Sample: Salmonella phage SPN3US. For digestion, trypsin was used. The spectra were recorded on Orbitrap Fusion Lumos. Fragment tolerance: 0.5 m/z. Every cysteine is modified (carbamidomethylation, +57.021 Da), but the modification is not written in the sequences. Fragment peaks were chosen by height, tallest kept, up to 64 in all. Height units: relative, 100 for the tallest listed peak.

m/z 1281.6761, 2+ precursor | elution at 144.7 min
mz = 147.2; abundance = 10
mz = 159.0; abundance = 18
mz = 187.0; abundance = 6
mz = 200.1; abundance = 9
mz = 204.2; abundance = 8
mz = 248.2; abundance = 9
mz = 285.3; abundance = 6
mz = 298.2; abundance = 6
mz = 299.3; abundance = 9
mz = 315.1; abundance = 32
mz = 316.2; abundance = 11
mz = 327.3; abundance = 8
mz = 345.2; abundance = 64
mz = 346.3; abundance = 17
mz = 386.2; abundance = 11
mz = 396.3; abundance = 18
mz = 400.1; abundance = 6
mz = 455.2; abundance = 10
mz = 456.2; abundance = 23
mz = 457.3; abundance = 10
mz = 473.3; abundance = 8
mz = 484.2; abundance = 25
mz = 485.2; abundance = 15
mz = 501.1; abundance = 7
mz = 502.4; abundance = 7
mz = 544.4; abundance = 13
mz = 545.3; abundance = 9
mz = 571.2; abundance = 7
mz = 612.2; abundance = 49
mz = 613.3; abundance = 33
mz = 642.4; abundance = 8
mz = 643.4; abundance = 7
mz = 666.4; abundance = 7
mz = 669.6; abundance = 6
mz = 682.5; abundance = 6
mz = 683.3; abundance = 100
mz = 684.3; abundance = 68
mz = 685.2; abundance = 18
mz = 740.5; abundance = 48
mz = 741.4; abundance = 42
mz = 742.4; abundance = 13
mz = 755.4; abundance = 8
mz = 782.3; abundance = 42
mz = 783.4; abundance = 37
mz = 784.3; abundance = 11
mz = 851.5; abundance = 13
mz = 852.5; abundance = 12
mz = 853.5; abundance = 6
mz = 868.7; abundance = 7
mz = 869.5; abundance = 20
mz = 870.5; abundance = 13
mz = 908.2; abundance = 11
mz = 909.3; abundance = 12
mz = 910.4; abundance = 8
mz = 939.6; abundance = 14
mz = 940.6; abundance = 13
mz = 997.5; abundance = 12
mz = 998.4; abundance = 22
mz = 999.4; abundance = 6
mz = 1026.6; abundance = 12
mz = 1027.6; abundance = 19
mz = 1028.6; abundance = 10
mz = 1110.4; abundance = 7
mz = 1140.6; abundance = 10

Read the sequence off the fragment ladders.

In neutral form, the 2+ precursor at m/z 1281.6761 has a mass of 2561.338 Da.

The y series is read from the C-terminus and starts from water plus a proton (19.018):
y1 147.2: +128.2 = K/Q
y2 248.2: +101.0 = T
y3 345.2: +97.0 = P
y4 473.3: +128.1 = K/Q
y5 544.4: +71.1 = A
y6 643.4: +99.0 = V
y7 740.5: +97.1 = P
y8 868.7: +128.2 = K/Q
y9 939.6: +70.9 = A
y10 1026.6: +87.0 = S
MH+ exceeds the last y ion by 1535.7, corresponding to an unresolved gap

The b-ion series, read from the N-terminus, with a start of 1.007 (one proton):
b2 298.2: +297.2 = a gap consistent with C(+57.02) + H
b3 484.2: +186.0 = W
b4 612.2: +128.0 = K/Q
b5 683.3: +71.1 = A
b6 782.3: +99.0 = V
b7 869.5: +87.2 = S
b ion 997.5: +128.0 = a gap consistent with K/Q, or A + G
b ion 1110.4: +112.9 = L/I

Between the cleavages of b 1110.4 and y 1026.6, by the precursor mass: 426.4 = an unresolved gap

Combined: (297.2 Da)W(K/Q)AVS(128.0 Da)L(426.4 Da)SA(K/Q)PVA(K/Q)PT(K/Q). These steps give only the mass of each gap. L stands for leucine or isoleucine, which have the same mass.

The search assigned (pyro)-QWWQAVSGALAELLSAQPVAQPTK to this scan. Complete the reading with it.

The gap of 297.2 is (pyro)-QW, calculated 297.111.
The gap of 128.0 is GA, calculated 128.059.
The gap of 426.4 is AELL, calculated 426.248.
Total: 2561.328 Da calculated, 2561.338 Da from the precursor.

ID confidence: almost certain
Ion assignments: y1 at 147.2; imm W at 159.0; y2 at 248.2; b2 at 298.2; y3-H2O at 327.3; y3 at 345.2; a3 at 456.2; y4 at 473.3; b3 at 484.2; y5 at 544.4; b4 at 612.2; y6 at 643.4; b5-NH3 at 666.4; y13-H2O²⁺ at 682.5; b5 at 683.3; y7 at 740.5; b6 at 782.3; y8-NH3 or b7-H2O at 851.5; y8 at 868.7; b7 at 869.5; b7+i at 870.5; y9 at 939.6; b9 at 997.5; y10 at 1026.6; b10 at 1110.4